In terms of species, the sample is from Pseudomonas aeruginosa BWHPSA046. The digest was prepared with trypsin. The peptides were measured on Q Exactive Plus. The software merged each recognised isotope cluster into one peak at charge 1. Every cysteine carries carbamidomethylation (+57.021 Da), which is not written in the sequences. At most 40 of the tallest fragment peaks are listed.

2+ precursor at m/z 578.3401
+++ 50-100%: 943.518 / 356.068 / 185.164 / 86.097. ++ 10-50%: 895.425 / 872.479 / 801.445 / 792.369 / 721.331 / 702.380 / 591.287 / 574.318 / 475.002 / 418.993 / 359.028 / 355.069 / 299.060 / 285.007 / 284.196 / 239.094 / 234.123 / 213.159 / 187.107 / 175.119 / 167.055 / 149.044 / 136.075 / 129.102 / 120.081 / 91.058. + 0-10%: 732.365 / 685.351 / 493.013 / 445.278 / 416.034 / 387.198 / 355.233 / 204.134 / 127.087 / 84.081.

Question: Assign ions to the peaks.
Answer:
y2	204.134
y4	445.278
y5	574.318
y6	702.380
y7	801.445
y8	872.479
y9	943.518
b2	213.159
b3	284.196
b4	355.233
y1-H2O	129.102
y2-NH3	187.107
y6-NH3	685.351
a2	185.164
Imm-K-NH3	84.081
Imm-L/I	86.097

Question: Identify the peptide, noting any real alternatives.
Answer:
1. VIAAVQEQLGK, probability 99%

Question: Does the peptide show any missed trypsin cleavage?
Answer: Zero missed sites.

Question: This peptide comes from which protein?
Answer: 5-aminovalerate aminotransferase DavT (davT, Q9I6M4), residues 63 to 73.